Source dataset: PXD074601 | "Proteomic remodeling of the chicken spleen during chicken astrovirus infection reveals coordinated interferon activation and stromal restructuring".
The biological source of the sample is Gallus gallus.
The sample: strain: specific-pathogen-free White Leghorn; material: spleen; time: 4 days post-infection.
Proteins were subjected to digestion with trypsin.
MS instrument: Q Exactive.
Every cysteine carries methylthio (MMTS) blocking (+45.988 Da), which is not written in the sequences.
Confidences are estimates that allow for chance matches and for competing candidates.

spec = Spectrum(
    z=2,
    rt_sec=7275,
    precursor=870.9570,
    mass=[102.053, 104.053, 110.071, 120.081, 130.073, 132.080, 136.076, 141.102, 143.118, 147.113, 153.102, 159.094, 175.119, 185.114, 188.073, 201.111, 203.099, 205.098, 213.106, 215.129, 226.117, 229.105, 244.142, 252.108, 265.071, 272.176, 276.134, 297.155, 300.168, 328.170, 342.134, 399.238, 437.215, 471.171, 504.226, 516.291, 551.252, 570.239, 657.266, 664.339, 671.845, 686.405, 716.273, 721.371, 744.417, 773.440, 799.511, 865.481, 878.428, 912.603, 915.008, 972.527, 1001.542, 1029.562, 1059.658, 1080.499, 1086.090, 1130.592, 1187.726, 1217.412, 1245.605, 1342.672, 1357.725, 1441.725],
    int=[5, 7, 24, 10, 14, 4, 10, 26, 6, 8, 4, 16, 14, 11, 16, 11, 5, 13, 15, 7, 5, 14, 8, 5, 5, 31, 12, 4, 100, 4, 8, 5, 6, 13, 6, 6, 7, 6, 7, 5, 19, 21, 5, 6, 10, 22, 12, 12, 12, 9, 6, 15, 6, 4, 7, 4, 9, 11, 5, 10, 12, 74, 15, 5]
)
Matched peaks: immonium E (102.053) | y1 (147.113) | immonium W (159.094) | a2 (272.176) | b2 (300.168) | b3 (399.238) | int PDEE (471.171) | int PDEEV (570.239) | y12++ (671.845) | y6 (686.405) | y13++ (721.371) | y7 (773.440) | y9 (1001.542) | y10 (1130.592) | y11 (1245.605) | y12 (1342.672) | y13 (1441.725)
Candidates, best first:
- LWVPDEEVSPETLVK	99%
Chemical formula: C80H125N17O26 | Calculated monoisotopic mass: 1739.8982 Da | Mass error: +0.7 ppm | Explained intensity: 45% | Cleavages seen: 8 of 14 | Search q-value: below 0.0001 | Protein match: Sister chromatid cohesion protein PDS5 homolog B (PDS5B, Q5F3U9) | Location: 811-825 | Taxon: Gallus gallus | Neutral mass: 1739.899 Da | Residues whose order the peaks leave open: L1-W2, E7-V8, P10-V14